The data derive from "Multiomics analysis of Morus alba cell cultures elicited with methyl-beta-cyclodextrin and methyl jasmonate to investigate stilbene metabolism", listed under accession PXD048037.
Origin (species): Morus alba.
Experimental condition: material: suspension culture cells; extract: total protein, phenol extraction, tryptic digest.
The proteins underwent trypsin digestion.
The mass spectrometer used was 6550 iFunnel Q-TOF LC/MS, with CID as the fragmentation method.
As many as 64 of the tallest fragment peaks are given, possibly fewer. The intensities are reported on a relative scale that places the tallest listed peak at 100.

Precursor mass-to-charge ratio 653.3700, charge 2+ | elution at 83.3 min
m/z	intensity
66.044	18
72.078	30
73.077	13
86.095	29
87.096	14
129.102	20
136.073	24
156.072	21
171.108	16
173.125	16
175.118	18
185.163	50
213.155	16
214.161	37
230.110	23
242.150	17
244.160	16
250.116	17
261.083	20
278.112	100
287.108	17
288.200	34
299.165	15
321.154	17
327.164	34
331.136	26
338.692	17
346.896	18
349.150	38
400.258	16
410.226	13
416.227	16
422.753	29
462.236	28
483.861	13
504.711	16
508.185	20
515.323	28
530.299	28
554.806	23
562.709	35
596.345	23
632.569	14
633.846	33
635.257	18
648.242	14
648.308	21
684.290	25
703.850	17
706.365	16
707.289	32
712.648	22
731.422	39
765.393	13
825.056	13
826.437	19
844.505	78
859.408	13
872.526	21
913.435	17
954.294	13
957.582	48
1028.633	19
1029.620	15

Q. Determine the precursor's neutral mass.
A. 1304.725 Da, i.e. (m/z − 1.00728) × 2.

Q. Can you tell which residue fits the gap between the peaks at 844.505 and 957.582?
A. Here the gap is 113.077, a match for leucine or isoleucine (L/I) with its residue mass of 113.084.

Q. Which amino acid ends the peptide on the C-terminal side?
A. Arginine, symbol R.

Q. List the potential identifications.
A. YNAILCIGAVIR
Estimated confidence: 99%

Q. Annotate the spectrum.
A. 72.078 (imm(V)), 86.095 (imm(L/I)), 136.073 (imm(Y)), 175.118 (y1), 242.150 (int IGA), 250.116 (a2), 261.083 (b2-NH3), 278.112 (b2), 288.200 (y2), 321.154 (a3), 331.136 (b3-H2O), 349.150 (b3), 422.753 (y8(2+)), 462.236 (b4), 515.323 (y5), 731.422 (y7), 844.505 (y8), 957.582 (y9), 1028.633 (y10)

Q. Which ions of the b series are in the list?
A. b2, b3 and b4.